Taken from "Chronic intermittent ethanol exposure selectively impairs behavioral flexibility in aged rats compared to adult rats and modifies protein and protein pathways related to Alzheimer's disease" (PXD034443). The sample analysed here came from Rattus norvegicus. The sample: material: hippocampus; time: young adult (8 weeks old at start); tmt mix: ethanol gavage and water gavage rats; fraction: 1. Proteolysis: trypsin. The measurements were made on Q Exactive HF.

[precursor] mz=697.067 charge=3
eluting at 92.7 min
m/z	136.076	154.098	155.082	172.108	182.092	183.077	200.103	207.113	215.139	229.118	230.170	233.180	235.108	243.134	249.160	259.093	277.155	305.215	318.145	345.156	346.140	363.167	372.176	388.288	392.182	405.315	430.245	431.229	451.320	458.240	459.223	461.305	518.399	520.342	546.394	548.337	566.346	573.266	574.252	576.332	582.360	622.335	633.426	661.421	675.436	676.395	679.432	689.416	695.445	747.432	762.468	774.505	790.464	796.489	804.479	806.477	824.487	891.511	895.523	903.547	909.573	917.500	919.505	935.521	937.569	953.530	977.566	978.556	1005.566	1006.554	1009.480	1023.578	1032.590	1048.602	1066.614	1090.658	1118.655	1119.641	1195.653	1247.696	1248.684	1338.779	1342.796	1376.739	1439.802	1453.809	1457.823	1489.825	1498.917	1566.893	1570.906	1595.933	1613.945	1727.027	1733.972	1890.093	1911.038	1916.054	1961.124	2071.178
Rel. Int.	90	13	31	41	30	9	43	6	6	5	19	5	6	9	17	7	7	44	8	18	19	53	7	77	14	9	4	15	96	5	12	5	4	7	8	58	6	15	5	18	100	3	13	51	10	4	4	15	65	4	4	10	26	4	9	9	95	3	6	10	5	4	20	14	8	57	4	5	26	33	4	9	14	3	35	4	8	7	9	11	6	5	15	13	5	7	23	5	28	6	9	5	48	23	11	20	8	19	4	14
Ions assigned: 451.320 = y1 +K(+304.21); 582.360 = y2 +M; 695.445 = y3 +L; 824.487 = y4 +E; 953.530 = y5 +E; 1066.614 = y6 +L; 1498.917 = y7 +K(+304.21); 1613.945 = y8 +D; 1727.027 = y9 +I; 1890.093 = y10 +Y; 1961.124 = y11 +A; 200.103 = b2 +QA; 363.167 = b3 +Y; 1023.578 = b6 +IDK(+304.21); 806.477 = y4-H2O; 935.521 = y5-H2O; 1048.602 = y6-H2O; 1595.933 = y8-H2O; 182.092 = b2-H2O; 183.077 = b2-NH3; 345.156 = b3-H2O; 346.140 = b3-NH3; 458.240 = b4-H2O; 459.223 = b4-NH3; 573.266 = b5-H2O; 574.252 = b5-NH3; 1005.566 = b6-H2O; 1006.554 = b6-NH3; 1118.655 = b7-H2O; 1119.641 = b7-NH3; 1247.696 = b8-H2O; 1248.684 = b8-NH3; 1376.739 = b9-H2O; 1489.825 = b10-H2O; 172.108 = a2; 207.113 = internal AY-CO; 215.139 = internal LE-CO; 229.118 = internal ID; 235.108 = internal AY; 243.134 = internal LE; 249.160 = internal YI-CO; 259.093 = internal EE; 277.155 = internal YI; 372.176 = internal LEE; 392.182 = internal YID; 518.399 = internal K(+304.21)L-CO; 520.342 = internal DK(+304.21)-CO; 546.394 = internal K(+304.21)L; 548.337 = internal DK(+304.21); 661.421 = internal IDK(+304.21); 675.436 = internal K(+304.21)LE; 774.505 = internal IDK(+304.21)L; 790.464 = internal DK(+304.21)LE; 804.479 = internal K(+304.21)LEE; 136.076 = imm(Y); 305.215 = cleaved tag
ID: QAYIDK(+304.21)LEELMK(+304.21) (confidence 0.99)
Calculated mass: 2088.1786 Da | Taxon: Rattus norvegicus | Precursor neutral mass: 2088.179 Da | Order not fixed by the main ion series: none